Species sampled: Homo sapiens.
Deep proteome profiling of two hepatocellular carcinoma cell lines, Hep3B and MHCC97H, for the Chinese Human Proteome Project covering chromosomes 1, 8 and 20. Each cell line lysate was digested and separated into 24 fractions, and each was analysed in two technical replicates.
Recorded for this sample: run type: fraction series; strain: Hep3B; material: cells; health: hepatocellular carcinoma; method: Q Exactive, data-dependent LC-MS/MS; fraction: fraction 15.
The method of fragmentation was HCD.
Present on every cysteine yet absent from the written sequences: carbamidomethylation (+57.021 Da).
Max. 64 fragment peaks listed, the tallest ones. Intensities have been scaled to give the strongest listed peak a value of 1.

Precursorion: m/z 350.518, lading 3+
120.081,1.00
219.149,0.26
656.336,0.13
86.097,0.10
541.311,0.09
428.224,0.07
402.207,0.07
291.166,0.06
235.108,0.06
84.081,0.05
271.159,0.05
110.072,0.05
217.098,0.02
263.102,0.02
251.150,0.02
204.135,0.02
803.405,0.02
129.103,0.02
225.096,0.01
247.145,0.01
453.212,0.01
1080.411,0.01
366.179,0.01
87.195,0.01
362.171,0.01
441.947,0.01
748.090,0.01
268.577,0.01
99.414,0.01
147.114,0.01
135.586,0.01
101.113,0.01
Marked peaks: 84.081 Imm-K-NH3; 86.097 Imm-L/I; 110.072 Imm-H; 120.081 Imm-F; 129.103 y(1)-H2O; 147.114 y(1); 204.135 y(2); 219.149 a(2); 225.096 int(HS); 235.108 int(FD-CO); 247.145 b(2); 251.150 int(LH); 263.102 int(FD); 271.159 y(5)^2; 291.166 y(3); 362.171 int(VFD); 366.179 int(DLH); 402.207 y(7)^2; 428.224 y(4); 453.212 int(DLHS); 541.311 y(5); 656.336 y(6); 803.405 y(7)
Putative peptide: FVFDLHSGK
Probability correct: 0.99
Other possibilities: none found
Molecular formula: C50H72N12O13
Cleavages seen: 7 of 8
From protein: Endoplasmic reticulum resident protein 44 (ERP44, Q9BS26)
Residues: 347-355
Measured neutral mass: 1048.532 Da
Order taken from the database: F1-V2